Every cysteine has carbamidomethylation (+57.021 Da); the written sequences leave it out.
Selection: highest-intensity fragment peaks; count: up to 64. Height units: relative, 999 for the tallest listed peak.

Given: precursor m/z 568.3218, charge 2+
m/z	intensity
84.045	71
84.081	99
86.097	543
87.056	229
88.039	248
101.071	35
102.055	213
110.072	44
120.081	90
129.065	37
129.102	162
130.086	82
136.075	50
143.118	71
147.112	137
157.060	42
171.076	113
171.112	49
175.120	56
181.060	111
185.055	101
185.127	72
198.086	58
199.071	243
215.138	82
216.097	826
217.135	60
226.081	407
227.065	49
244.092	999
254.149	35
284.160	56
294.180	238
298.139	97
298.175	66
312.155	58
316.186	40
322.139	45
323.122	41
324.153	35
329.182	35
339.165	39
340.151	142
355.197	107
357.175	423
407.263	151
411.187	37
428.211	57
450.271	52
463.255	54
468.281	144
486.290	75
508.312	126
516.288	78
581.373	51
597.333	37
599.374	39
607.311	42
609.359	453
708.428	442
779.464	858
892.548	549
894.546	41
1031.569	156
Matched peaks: y(1) +K = 147.112, y(2) +F = 294.180, y(3) +L = 407.263, y(4) +T = 508.312, y(5) +T = 609.359, y(6) +V = 708.428, y(7) +A = 779.464, y(8) +L = 892.548, b(2) +NE = 244.092, b(3) +L = 357.175, b(4) +A = 428.211, y(1)-H2O = 129.102, y(1)-NH3 = 130.086, b(2)-H2O = 226.081, b(2)-NH3 = 227.065, b(3)-H2O = 339.165, b(3)-NH3 = 340.151, b(4)-NH3 = 411.187, a(1) = 87.056, a(2) = 216.097, a(3) = 329.182, AV-CO internal = 143.118, AV internal = 171.112, LA internal = 185.127, TL internal = 215.138, TTL-H2O internal = 298.175, TTL internal = 316.186, TTLF internal = 463.255, Imm-E-H2O = 84.045, Imm-K-NH3 = 84.081, Imm-L/I = 86.097, Imm-E = 102.055, Imm-F = 120.081
Putative peptide: NELAVTTLFK
Certainty: near certain
Molecular formula: C52H86N12O16
Theoretical neutral mass: 1134.6285 Da
Precursor mass error: +0.5 ppm
Organism: Bacillus atrophaeus
Stretches of unproven order: N1-E2

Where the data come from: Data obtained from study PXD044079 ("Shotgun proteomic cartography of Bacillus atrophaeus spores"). Material from Bacillus atrophaeus ATCC 9372 was analysed. Sample details: strain: ATCC 9372; material: spores; extract: SDS-PAGE single band, trypsin digest. Protease for the digest: trypsin. Data were collected on Q Exactive HF.